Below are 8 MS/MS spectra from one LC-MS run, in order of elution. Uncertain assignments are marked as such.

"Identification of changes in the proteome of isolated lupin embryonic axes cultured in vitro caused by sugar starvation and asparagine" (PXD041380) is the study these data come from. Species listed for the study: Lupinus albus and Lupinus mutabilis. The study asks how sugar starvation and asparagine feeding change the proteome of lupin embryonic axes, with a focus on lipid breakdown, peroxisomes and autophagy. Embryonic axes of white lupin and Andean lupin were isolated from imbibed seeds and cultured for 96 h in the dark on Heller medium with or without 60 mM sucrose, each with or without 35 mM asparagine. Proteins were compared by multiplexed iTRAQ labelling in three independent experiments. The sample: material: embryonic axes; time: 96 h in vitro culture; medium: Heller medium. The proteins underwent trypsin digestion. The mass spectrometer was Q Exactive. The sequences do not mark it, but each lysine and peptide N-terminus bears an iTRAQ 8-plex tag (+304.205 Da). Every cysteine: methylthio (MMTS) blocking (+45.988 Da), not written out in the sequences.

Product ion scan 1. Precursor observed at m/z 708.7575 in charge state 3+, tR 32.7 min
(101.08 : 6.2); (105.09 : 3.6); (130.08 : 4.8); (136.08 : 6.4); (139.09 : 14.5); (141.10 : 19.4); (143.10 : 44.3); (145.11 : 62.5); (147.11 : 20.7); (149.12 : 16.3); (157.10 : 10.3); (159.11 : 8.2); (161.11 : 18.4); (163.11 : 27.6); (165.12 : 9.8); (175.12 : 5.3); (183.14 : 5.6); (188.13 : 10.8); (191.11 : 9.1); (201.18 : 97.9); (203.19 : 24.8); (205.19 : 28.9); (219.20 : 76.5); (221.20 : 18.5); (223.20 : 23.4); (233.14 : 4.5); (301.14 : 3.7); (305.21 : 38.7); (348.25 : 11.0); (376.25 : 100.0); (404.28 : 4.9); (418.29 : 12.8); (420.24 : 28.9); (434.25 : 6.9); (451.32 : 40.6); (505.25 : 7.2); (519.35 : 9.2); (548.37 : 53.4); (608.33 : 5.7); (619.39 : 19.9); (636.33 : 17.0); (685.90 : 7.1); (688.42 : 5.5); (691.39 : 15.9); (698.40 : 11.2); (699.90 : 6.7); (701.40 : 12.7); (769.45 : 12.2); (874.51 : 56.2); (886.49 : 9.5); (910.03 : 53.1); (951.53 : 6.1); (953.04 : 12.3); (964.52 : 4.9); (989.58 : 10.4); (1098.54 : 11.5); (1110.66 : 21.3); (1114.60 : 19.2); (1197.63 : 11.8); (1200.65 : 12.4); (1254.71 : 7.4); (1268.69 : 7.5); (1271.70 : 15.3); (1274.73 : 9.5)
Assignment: APLGQDAEGKPK via the M+1 peak
Confidence: almost certain, 99%
Marked peaks: 305.21 -> cleaved tag, 376.25 -> b1, 451.32 -> y1, 519.35 -> y4++, 548.37 -> y2, 619.39 -> y6++, 769.45 -> y9++, 874.51 -> y11++, 886.49 -> b6

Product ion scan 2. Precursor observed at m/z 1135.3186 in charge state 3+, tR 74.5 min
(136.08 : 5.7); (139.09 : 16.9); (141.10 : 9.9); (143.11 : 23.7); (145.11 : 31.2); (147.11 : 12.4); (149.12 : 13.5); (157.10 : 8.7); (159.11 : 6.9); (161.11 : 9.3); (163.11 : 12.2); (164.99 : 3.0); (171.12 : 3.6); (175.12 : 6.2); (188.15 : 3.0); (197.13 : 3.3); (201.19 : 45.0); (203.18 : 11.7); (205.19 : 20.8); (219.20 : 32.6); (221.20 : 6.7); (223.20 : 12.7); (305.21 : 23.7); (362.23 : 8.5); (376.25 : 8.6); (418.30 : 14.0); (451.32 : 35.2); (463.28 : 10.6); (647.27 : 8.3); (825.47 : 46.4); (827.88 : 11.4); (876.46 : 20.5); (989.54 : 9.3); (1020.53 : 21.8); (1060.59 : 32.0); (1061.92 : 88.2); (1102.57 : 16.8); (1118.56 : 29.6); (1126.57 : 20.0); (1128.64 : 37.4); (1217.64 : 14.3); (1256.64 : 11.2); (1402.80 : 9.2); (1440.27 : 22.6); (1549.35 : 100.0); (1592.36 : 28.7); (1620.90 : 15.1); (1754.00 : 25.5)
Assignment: GTHFEIEVKPEDTISEVKK via the M+1 peak
Confidence: highly likely, 90%
Marked peaks: 305.21 -> cleaved tag, 362.23 -> b1, 451.32 -> y1, 463.28 -> b2, 825.47 -> b9++, 876.46 -> b5, 989.54 -> b6, 1118.56 -> b7, 1217.64 -> b8, 1754.00 -> y10

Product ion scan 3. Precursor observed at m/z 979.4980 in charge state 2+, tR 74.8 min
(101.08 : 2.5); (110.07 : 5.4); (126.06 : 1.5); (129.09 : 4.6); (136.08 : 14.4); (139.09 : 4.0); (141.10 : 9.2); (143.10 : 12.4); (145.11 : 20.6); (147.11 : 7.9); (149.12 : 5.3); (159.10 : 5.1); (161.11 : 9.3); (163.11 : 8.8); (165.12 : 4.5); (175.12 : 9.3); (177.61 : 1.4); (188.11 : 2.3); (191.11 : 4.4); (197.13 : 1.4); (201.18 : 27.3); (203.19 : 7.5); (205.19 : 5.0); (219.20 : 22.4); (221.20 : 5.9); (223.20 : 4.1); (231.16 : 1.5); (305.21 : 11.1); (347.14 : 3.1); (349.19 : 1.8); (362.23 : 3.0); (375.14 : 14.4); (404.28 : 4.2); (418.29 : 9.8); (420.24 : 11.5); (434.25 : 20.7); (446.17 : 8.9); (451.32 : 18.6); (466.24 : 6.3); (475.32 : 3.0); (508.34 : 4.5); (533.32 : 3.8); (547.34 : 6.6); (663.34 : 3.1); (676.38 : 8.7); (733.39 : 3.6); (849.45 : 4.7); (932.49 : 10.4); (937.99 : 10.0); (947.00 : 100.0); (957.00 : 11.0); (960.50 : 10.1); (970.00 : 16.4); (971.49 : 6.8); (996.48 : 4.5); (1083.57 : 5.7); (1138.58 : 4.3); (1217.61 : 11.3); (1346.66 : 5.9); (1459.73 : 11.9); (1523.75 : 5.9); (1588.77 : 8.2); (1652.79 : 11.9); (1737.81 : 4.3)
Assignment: ELEGIDM[+15.9949]SNIVSSSR via the M+1 peak
Confidence: highly likely, 85%
Marked peaks: 175.12 -> y1, 305.21 -> cleaved tag, 349.19 -> y3, 434.25 -> b1, 547.34 -> b2, 676.38 -> b3, 733.39 -> b4, 849.45 -> y8, 947.00 -> p-CH4SO++, 970.00 -> p-H2O++, 996.48 -> y9, 1217.61 -> y12-CH4SO, 1346.66 -> y13-CH4SO, 1523.75 -> y14

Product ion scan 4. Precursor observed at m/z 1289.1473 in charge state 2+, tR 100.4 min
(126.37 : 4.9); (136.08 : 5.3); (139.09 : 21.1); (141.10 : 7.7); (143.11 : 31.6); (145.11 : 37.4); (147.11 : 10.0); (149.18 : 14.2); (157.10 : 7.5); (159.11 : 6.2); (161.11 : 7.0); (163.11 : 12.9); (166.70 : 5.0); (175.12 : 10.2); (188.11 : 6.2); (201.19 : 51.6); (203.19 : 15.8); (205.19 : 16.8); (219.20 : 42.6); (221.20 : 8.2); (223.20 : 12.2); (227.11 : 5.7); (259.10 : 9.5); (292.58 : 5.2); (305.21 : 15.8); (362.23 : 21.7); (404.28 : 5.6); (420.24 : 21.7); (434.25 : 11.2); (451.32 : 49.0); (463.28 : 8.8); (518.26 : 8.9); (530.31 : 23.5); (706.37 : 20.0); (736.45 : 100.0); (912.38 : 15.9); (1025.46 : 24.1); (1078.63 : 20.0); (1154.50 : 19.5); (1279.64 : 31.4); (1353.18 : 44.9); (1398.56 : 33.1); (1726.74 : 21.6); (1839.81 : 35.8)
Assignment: GTNECGIEDDITAGLPSTK via the M+2 peak
Confidence: almost certain, 99%
Marked peaks: 305.21 -> cleaved tag, 362.23 -> b1, 451.32 -> y1, 463.28 -> b2, 706.37 -> b4, 736.45 -> y4, 912.38 -> b6, 1025.46 -> b7, 1078.63 -> y8, 1154.50 -> b8, 1279.64 -> p-NH3++, 1726.74 -> b14, 1839.81 -> b15

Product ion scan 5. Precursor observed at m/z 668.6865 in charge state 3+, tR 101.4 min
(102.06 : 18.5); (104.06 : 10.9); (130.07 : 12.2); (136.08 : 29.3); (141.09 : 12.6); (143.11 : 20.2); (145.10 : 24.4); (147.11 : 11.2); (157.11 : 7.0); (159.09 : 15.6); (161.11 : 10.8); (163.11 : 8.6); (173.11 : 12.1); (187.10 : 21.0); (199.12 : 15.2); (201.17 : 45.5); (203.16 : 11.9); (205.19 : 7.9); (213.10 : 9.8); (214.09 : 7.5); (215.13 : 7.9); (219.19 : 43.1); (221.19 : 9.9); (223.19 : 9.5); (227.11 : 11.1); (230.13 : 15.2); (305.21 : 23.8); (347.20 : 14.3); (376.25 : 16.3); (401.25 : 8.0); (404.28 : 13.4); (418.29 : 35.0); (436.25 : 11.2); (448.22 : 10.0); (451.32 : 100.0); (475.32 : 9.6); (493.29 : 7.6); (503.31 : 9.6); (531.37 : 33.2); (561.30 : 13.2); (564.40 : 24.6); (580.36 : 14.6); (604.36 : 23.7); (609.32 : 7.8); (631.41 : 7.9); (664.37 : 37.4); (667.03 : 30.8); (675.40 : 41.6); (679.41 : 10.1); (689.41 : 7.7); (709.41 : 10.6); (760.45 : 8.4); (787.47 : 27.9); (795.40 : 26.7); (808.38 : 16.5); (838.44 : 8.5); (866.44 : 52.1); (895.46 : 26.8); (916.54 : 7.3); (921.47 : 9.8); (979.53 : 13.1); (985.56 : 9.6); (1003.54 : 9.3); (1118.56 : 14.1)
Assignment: MLDMALQGEEEK via the M+2 peak
Confidence: almost certain, 98%
Marked peaks: 104.06 -> imm(M), 305.21 -> cleaved tag, 436.25 -> b1, 451.32 -> y1, 580.36 -> y2, 664.37 -> b3, 709.41 -> y3, 795.40 -> b4, 838.44 -> y4, 866.44 -> b5, 895.46 -> y5, 979.53 -> b6

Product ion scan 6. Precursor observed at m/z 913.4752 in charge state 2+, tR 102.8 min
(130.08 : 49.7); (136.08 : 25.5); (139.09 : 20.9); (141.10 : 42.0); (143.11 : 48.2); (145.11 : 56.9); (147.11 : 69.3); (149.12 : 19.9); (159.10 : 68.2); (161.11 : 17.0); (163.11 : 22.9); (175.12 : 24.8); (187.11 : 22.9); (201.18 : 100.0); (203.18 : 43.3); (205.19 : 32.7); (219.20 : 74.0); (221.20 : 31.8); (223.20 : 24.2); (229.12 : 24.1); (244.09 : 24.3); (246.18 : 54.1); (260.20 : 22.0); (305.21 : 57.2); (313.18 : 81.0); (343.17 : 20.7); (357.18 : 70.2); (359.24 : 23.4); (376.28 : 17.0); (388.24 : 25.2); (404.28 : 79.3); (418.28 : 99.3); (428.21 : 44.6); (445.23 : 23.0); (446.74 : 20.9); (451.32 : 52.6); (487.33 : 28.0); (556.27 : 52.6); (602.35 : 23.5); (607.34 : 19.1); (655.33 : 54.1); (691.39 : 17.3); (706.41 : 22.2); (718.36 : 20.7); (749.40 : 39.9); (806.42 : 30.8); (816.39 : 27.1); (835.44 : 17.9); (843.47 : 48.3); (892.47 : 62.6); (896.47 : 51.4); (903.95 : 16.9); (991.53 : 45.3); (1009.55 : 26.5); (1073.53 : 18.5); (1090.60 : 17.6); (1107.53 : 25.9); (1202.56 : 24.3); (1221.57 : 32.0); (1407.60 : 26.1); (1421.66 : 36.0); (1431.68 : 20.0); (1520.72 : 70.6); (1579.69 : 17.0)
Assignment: VSEEFISECK via the M+1 peak
Confidence: almost certain, 99%
Marked peaks: 305.21 -> cleaved tag, 404.28 -> b1, 451.32 -> y1, 749.40 -> b4, 816.39 -> y4, 896.47 -> b5, 991.53 -> b6-H2O, 1009.55 -> b6, 1421.66 -> y9

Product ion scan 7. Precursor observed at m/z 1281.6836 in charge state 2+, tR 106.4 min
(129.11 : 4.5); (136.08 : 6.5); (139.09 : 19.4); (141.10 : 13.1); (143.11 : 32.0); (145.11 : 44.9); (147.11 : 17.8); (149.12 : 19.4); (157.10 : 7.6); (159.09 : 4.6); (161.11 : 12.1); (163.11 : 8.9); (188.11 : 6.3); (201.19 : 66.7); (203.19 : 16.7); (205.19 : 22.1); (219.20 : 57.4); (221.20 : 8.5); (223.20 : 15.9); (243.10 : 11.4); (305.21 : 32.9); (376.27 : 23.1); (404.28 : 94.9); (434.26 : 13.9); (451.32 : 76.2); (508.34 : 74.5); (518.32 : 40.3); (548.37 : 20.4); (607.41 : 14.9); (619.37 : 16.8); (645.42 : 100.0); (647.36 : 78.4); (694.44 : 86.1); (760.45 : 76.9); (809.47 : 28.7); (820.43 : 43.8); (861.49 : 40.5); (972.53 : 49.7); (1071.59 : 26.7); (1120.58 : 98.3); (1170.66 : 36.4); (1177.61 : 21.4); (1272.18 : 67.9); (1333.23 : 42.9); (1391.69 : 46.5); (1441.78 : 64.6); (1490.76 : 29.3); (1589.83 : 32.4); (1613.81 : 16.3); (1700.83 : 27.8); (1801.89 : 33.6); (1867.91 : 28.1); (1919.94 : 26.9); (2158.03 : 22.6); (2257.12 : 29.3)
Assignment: VNEITSGN[+0.9840]GVDVVYDSVGK via the M+1 peak
Confidence: highly likely, 90%
Marked peaks: 136.08 -> imm(Y), 305.21 -> cleaved tag, 404.28 -> b1, 451.32 -> y1, 508.34 -> y2, 518.32 -> b2, 607.41 -> y3, 619.37 -> a3, 647.36 -> b3, 694.44 -> y4, 760.45 -> b4, 809.47 -> y5, 861.49 -> b5, 972.53 -> y6, 1071.59 -> y7, 1120.58 -> b8, 1170.66 -> y8, 1177.61 -> b9, 1272.18 -> p-H2O++, 1391.69 -> b11, 1441.78 -> y11, 1490.76 -> b12, 1589.83 -> b13, 1613.81 -> y13, 1801.89 -> y15, 1867.91 -> b15

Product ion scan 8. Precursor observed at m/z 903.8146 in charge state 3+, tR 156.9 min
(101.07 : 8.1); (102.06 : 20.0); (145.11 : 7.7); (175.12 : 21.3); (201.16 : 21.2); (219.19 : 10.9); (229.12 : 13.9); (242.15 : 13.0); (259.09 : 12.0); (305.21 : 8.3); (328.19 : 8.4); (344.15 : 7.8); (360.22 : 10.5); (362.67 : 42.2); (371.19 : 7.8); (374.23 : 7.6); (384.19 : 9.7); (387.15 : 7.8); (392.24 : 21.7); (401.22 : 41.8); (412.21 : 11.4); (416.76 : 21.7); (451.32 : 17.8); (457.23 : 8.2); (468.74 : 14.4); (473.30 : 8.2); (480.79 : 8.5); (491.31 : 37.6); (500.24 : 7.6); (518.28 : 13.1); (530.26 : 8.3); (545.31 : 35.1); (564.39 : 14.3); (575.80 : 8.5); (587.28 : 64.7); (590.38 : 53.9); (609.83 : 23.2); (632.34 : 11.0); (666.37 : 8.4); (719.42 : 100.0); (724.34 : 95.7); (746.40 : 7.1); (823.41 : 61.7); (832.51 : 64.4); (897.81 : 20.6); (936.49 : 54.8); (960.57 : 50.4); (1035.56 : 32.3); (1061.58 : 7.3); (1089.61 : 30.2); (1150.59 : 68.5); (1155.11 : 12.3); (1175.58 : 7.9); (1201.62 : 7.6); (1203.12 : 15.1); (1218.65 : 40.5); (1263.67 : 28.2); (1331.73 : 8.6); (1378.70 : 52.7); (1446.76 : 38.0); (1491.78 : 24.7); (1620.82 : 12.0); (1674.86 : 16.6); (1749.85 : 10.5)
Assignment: unassigned